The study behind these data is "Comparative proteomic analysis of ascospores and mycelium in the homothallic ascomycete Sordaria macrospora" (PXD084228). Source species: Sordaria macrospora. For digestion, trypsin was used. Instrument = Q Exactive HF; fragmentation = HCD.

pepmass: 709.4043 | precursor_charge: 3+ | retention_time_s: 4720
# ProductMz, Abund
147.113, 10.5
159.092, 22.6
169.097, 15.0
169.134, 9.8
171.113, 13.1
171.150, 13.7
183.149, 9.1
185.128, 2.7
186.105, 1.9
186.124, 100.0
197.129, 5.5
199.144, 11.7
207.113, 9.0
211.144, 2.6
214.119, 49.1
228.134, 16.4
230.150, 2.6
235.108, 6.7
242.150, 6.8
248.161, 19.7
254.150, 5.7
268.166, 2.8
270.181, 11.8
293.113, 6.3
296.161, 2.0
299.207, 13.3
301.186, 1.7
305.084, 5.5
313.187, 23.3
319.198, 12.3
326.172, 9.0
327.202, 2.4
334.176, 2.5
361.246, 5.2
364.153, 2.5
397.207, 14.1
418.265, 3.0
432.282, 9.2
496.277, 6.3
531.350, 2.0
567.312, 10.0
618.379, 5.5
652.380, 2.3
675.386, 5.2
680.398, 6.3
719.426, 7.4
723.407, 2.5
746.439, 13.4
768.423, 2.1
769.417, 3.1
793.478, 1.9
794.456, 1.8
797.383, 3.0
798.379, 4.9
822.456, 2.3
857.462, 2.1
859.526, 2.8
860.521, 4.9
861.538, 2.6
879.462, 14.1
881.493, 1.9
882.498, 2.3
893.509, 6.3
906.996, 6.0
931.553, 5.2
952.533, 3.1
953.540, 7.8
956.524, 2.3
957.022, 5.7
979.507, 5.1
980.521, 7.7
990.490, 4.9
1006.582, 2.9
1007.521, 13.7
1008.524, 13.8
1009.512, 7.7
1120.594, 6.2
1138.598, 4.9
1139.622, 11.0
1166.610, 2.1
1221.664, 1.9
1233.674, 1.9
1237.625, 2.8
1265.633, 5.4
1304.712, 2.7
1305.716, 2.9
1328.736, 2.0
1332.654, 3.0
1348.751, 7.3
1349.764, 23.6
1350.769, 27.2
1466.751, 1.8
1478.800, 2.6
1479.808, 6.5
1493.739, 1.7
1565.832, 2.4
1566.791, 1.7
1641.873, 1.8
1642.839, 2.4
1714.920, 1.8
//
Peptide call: LGGVPVEAVALLQC[+57.0215]TSVALTK
Confidence: very strong, 99%
Modified residues: carbamidomethylation on C14; Calculated mass: 2125.1817 Da; Error: +4.4 ppm; Intensity explained: 23%; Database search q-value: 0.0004; Residues the ladder does not order: L1-G2, P5-A8
Peaks accounted for:
147.113 → y1
248.161 → y2
361.246 → y3
432.282 → y4
531.350 → y5
618.379 → y6
719.426 → y7
879.462 → y8
1007.521 → y9
1120.594 → y10
1233.674 → y11
1304.712 → y12
171.113 → b2
228.134 → b3
327.202 → b4
723.407 → b8
893.509 → b10
1006.582 → b11
230.150 → y2-18
301.186 → y6-17(2+)
990.490 → y9-17
299.207 → a4
1008.524 → y9 M+1
1305.716 → y12 M+1